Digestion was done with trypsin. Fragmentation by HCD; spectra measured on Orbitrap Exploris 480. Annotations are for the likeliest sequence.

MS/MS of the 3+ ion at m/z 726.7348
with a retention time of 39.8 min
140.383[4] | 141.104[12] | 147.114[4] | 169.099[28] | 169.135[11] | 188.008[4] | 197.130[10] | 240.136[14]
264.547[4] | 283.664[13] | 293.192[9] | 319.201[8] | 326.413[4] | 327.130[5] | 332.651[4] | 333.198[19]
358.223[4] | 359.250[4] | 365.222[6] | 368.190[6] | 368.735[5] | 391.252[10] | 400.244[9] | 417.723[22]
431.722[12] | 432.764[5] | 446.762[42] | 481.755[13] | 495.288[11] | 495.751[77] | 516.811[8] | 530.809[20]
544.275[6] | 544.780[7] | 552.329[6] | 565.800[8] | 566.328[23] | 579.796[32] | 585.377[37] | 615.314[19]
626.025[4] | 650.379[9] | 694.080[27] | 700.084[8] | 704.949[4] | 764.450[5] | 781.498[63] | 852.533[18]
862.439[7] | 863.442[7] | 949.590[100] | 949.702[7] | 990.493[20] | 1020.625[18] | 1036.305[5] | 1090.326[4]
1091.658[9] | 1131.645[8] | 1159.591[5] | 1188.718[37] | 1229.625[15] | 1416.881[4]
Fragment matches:
- y9, 949.59
- b8^2+, 495.75
- y7, 781.50
- b8-H3PO4^2+, 446.76
- y5, 585.38
- y12, 1188.72
- b10^2+, 579.80
- internal PA, 169.10
- precursor-H3PO4^3+, 694.08
- b11-H3PO4^2+, 566.33
- b8, 990.49
- b10-H3PO4^2+, 530.81
- b6-H3PO4^2+, 333.20
- b11^2+, 615.31
- y8, 852.53
- y10, 1020.63
- b11, 1229.63
- internal PAA, 240.14
- b5-H3PO4^2+, 283.66
- b7^2+, 431.72
- internal PA-CO, 141.10
- b9-H3PO4^2+, 495.29
- internal PV-CO, 169.14
- internal PV, 197.13
- y7^2+, 391.25
- b3, 400.24
- y5^2+, 293.19
- y11, 1091.66
- b11-H3PO4, 1131.65
- b9^2+ M+1, 544.78
- b7 M+1, 863.44
- b7, 862.44
- b9^2+, 544.28
- internal PAPV, 365.22
- b7-H3PO4, 764.45
- b5^2+, 332.65
Proposed sequence: SRRPS(+79.97)VVQPAAPAPVPTIVR (confidence 95%)
Modifications: phosphorylation on S5 | Formula: C93H161N30O28P | Error: -0.4 ppm | Intensity explained: 82% | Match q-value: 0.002 | Order not fixed by the main ion series: S1-R3, P4-S5, P14-V15, P16-R20